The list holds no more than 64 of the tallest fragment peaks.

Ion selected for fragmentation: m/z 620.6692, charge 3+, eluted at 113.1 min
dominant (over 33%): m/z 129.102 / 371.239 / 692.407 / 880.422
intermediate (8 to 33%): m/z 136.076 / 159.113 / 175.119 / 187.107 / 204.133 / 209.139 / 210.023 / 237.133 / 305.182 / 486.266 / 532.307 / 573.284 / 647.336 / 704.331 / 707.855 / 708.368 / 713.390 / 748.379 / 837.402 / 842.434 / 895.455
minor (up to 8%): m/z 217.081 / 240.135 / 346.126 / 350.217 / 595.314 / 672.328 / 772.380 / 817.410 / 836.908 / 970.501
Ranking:
  HVLITAGPTQENIDPVR (prob. 99%)
Modified residues: none | Precursor mass error: -2.3 ppm | Backbone bonds with an ion: 9 of 16 | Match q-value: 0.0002 | From protein: Coenzyme A biosynthesis bifunctional protein CoaBC (dfp, Q88C96) | Position in protein: 190-206 | Taxon: Pseudomonas putida | Order not shown by the fragments: H1-V2, I4-G7, P8-T9, N12-I13, P15-V16
Peak identities:
175.12 y1
209.14 a2
237.13 b2
350.22 b3
371.24 y3
486.27 y4
692.41 b7
713.39 y6
842.43 y7
970.50 y8

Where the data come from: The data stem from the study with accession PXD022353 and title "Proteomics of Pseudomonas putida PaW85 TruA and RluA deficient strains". Material from Pseudomonas putida KT2440 was analysed. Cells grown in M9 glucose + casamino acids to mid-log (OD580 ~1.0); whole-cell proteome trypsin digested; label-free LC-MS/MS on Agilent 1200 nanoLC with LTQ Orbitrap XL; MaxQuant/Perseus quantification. The sample: strain: PaW85 (KT2440 isogenic); material: whole cells; genotype: rluA deletion; medium: M9 glucose + casamino acids; time: mid-log phase. The digestion used trypsin. The spectra were recorded on LTQ Orbitrap XL.